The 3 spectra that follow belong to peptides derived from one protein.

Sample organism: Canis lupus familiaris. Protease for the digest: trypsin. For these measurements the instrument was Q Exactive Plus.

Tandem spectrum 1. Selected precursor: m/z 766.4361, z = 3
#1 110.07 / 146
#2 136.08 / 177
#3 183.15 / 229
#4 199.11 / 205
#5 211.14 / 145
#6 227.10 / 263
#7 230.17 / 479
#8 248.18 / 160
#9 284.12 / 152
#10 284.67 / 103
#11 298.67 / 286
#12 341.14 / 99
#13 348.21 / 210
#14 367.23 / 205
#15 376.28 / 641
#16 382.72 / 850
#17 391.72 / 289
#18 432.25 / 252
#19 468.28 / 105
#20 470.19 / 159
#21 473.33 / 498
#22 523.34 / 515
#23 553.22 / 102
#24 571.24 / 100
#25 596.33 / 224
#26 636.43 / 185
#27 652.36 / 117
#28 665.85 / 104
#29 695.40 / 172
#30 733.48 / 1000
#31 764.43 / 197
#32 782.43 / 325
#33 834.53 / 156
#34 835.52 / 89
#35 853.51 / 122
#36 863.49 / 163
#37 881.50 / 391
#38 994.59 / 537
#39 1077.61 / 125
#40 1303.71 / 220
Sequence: [TMT6plex]-HTQVSVLPEGGETPLFK[TMT6plex] (confident, 99%)
Fragment assignments: 376.28 (y1), 523.34 (y2), 636.43 (y3), 733.48 (y4), 834.53 (y5), 1077.61 (y8), 1303.71 (y10), 652.36 (y10^2+), 367.23 (b1), 468.28 (b2), 596.33 (b3), 298.67 (b3^2+), 695.40 (b4), 348.21 (b4^2+), 782.43 (b5), 391.72 (b5^2+), 881.50 (b6), 994.59 (b7), 764.43 (b5-H2O), 382.72 (b5-H2O^2+), 863.49 (b6-H2O), 432.25 (b6-H2O^2+), 853.51 (a6), 183.15 (internal-LP-CO), 199.11 (internal-TP), 211.14 (internal-LP), 227.10 (internal-PE), 284.12 (internal-PEG), 341.14 (internal-PEGG), 470.19 (internal-PEGGE), 571.24 (internal-PEGGET), 110.07 (immonium H), 230.17 (cleaved tag)

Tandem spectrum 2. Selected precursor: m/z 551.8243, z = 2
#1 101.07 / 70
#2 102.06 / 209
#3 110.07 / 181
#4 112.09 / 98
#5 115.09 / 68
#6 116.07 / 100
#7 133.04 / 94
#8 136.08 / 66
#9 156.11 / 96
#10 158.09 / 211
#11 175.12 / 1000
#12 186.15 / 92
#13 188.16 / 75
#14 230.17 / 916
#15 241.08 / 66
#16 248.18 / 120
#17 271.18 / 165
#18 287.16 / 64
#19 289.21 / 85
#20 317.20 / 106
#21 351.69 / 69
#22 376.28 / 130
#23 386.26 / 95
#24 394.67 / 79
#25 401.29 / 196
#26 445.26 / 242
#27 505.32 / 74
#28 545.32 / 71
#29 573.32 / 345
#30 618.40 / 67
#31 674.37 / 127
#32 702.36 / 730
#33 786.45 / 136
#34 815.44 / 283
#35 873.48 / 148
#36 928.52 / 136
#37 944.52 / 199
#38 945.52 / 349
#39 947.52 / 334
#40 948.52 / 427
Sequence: [TMT6plex]-SGAQELLR (confident, 99%)
Fragment assignments: 175.12 (y1), 401.29 (y3), 786.45 (y7), 317.20 (b1), 445.26 (b3), 573.32 (b4), 702.36 (b5), 815.44 (b6), 158.09 (y1-NH3), 271.18 (y2-NH3), 289.21 (a1), 545.32 (a4), 674.37 (a5), 101.07 (immonium Q), 102.06 (immonium E), 112.09 (immonium R-NH3), 230.17 (cleaved tag)

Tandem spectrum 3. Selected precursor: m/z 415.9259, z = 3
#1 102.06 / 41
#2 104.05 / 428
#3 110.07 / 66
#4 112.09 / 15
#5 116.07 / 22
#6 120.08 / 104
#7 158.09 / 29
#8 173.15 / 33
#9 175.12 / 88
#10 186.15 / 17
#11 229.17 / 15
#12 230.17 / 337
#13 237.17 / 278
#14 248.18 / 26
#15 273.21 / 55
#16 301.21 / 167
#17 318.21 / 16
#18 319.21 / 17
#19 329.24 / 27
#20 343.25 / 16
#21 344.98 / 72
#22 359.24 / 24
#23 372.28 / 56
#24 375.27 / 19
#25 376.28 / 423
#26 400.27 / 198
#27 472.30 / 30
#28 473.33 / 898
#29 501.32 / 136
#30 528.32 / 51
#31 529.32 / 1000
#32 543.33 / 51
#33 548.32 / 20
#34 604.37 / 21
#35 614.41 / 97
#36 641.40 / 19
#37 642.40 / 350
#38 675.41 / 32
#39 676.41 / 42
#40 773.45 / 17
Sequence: [TMT6plex]-AVEIMPK[TMT6plex] (confident, 99%)
Fragment assignments: 376.28 (y1), 473.33 (y2), 237.17 (y2^2+), 604.37 (y3), 301.21 (b1), 400.27 (b2), 529.32 (b3), 642.40 (b4), 773.45 (b5), 359.24 (y1-NH3), 273.21 (a1), 372.28 (a2), 501.32 (a3), 614.41 (a4), 102.06 (immonium E), 104.05 (immonium M), 230.17 (cleaved tag)

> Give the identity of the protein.
Gelsolin (GSN, A0A8I3P0N3).

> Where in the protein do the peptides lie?
HTQVSVLPEGGETPLFK (463-479), AVEIMPK (667-673), SGAQELLR (705-712).

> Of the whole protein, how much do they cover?
Residue count: 32 covered of 871 total (4%).